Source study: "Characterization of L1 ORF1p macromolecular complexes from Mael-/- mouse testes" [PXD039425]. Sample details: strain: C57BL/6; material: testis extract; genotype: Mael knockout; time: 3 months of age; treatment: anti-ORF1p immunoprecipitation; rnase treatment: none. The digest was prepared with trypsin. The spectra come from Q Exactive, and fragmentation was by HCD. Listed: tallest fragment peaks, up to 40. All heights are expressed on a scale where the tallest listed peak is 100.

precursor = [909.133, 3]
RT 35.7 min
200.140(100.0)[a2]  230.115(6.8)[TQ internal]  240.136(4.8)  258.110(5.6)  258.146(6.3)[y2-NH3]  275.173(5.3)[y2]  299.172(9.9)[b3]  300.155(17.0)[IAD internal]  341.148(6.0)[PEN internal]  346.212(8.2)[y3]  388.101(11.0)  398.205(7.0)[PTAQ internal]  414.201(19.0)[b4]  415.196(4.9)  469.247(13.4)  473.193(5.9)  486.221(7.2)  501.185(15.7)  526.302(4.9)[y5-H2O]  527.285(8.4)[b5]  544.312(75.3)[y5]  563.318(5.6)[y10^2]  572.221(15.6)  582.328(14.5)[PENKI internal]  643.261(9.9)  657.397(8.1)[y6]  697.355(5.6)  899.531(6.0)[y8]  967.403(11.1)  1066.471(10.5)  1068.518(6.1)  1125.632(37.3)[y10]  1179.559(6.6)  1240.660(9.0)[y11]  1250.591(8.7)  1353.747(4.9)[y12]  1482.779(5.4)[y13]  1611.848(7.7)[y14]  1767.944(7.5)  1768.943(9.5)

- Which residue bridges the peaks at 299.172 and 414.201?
  Spacing 115.029 -> aspartate (D), residue mass 115.027.

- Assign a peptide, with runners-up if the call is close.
  NIADLMTQAGVEELDPENKIPTAQK
Confidence in the match: high, 99%

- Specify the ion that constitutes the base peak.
  The signal at m/z 200.140 is annotated a2: the first 2 residues (NI), charge 1+, minus CO.